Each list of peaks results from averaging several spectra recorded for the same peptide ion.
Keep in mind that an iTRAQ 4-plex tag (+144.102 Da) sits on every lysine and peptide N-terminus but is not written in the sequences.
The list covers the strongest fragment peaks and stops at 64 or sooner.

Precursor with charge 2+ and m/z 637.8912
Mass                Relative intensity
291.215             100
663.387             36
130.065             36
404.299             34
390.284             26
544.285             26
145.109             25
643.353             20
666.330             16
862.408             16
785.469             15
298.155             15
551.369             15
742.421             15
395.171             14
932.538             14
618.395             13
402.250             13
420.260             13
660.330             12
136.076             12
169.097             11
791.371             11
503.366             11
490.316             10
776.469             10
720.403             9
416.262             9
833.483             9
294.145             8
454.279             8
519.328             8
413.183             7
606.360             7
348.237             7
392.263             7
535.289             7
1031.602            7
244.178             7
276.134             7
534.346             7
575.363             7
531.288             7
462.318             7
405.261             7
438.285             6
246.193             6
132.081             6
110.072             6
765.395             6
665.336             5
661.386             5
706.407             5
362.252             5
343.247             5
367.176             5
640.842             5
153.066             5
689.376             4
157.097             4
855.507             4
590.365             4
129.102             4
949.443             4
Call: VVFFSFLK
Confidence: 0.99
Lower-ranked matches: none in contention
Calculated mass: 1273.7678 Da
Bonds covered: 6 of 7
Order not fixed by the main ion series: F4-S5
Fragment ions: 145.109 tag ion, 244.178 b1, 291.215 y1, 343.247 b2, 404.299 y2, 462.318 a3, 490.316 b3, 534.346 y3-NH3, 551.369 y3, 706.407 b5-H2O, 785.469 y5, 932.538 y6, 1031.602 y7

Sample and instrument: Species sampled: Plasmodium falciparum. Frag. method: HCD.